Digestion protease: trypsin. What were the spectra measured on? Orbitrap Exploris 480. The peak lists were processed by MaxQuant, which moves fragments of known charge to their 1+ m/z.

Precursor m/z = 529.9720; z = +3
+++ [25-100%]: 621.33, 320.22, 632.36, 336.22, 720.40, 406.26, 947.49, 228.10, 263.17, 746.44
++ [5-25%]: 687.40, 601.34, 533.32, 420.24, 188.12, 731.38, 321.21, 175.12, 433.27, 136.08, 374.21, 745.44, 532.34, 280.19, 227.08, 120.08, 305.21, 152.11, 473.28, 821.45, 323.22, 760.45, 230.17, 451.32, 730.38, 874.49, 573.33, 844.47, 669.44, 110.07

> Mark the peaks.
175.12: y1 +R, 374.21: y3 +AQ, 473.28: y4 +V, 601.34: y5 +Q, 730.38: y6 +E, 406.26: b1 +[TMTpro]-T, 632.36: b3 +PE, 745.44: b4 +L, 305.21: whole tag

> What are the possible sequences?
1) [TMTpro]-TPELLEQVAQR (0.99)

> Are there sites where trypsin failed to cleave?
Missed sites: 0.

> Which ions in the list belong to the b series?
b1, b3 and b4.